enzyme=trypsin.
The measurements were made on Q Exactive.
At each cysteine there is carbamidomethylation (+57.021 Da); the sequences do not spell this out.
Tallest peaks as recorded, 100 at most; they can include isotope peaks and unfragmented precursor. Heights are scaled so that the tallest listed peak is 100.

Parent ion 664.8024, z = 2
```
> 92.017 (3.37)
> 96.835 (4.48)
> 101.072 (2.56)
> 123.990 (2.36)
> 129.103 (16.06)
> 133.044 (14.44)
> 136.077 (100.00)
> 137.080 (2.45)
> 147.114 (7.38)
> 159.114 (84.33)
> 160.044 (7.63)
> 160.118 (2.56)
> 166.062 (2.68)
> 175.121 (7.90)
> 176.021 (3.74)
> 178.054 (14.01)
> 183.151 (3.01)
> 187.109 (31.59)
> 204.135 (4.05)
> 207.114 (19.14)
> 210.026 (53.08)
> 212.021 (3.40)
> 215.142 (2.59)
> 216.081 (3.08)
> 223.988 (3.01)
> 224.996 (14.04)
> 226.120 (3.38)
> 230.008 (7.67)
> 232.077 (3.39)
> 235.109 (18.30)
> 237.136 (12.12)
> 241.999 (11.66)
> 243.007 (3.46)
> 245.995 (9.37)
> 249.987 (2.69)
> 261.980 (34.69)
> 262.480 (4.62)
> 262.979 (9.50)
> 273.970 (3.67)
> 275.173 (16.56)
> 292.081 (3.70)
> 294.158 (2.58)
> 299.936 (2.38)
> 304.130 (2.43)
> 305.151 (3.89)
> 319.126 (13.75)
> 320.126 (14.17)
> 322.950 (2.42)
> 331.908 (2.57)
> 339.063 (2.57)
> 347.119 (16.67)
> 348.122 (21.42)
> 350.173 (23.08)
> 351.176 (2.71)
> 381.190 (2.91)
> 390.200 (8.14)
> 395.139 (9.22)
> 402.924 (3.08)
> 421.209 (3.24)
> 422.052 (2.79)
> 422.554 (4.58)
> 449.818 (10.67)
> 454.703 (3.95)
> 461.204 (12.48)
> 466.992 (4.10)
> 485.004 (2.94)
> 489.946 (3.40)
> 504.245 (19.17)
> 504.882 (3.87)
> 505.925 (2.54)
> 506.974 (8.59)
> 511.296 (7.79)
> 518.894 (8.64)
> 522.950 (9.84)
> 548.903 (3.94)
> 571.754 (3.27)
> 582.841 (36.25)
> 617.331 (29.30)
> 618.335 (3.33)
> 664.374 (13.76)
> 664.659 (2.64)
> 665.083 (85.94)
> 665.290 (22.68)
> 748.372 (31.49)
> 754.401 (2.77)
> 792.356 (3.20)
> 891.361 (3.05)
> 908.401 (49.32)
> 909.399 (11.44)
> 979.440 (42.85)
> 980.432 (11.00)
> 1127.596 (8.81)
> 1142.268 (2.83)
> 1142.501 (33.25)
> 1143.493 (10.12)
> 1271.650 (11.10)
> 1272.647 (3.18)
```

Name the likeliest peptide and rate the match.
SVYACMLNDAGK, secure

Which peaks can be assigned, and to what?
[(129.103, "y(1)-H2O"), (133.044, "immonium C(cam)"), (136.077, "immonium Y"), (137.080, "immonium Y+i"), (147.114, "y(1)"), (159.114, "a(2)"), (160.118, "a(2)+i"), (187.109, "b(2)"), (204.135, "y(2)"), (207.114, "int. YA-CO"), (232.077, "int. AC"), (235.109, "int. YA"), (275.173, "y(3)"), (292.081, "int. CM"), (350.173, "b(3)"), (351.176, "b(3)+i"), (390.200, "y(4)"), (395.139, "int. YAC"), (421.209, "b(4)"), (454.703, "y(8)^2"), (504.245, "y(5)"), (571.754, "y(10)^2"), (617.331, "y(6)"), (618.335, "y(6)+i"), (748.372, "y(7)"), (908.401, "y(8)"), (909.399, "y(8)+i"), (979.440, "y(9)"), (1142.501, "y(10)")]

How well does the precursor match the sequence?
Taking 664.8023 as the calculated m/z, the error equals +0.1 ppm.

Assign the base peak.
m/z 136.077: immonium Y, the immonium ion of tyrosine.

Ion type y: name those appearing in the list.
y1, y2, y3, y4, y5, y6, y7, y8, y9 and y10.

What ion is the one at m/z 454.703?
The signal at m/z 454.703 is annotated y(8)^2: the last 8 residues (CMLNDAGK), charge 2+.